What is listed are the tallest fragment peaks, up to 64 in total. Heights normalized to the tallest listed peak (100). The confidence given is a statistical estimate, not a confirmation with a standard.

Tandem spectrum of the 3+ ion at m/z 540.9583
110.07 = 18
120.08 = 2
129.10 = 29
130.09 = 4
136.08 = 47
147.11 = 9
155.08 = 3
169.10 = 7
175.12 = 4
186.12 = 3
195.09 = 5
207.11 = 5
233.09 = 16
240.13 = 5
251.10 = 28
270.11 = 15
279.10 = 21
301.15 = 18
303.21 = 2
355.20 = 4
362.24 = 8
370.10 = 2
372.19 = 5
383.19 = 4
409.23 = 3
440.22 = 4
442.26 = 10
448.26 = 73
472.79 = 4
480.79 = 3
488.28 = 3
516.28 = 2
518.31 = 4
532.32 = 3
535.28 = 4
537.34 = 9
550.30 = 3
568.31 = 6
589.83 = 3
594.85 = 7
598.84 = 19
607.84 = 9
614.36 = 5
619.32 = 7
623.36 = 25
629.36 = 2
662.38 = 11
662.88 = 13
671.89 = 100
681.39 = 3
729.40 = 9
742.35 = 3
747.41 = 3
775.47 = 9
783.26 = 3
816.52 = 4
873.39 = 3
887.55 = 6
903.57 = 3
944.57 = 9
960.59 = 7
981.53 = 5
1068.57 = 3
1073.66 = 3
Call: YDPGDLGKLGKDSKK (confidence 0.99)
Mods: none
Bonds covered: 11 of 14
Protein: Polyphosphate kinase-2-related domain-containing protein (Amuc_0478, B2UNU6)
Residues: 32-46
Neutral mass: 1619.853 Da
Peak annotations: {"y1-H2O+": 129.10, "y1-NH3+": 130.09, "immonium Y": 136.08, "y1+": 147.11, "int(PG)": 155.08, "int(GK)": 186.12, "a2+": 251.10, "int(DPG)": 270.11, "b2+": 279.10, "int(GKD)": 301.15, "y3+": 362.24, "int(PGDL)": 383.19, "y13+++": 448.26, "y9++": 480.79, "p-NH3+++": 535.28, "y10++": 537.34, "int(PGDLGK)": 568.31, "y11++": 594.85, "y12-H2O++": 614.36, "y12++": 623.36, "y6+": 662.38, "y13-H2O++": 662.88, "y13++": 671.89, "y14++": 729.40, "y7+": 775.47, "y8+": 903.57, "y9+": 960.59, "y10+": 1073.66}

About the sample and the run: The sample analysed here came from Akkermansia muciniphila ATCC BAA-835. The sample: strain: MucT (ATCC BAA-835); material: cells; medium: basal medium; treatment: vehicle control; time: 12 h. Digest: trypsin. For these measurements the instrument was Orbitrap Exploris 480 and fragmentation was done by HCD.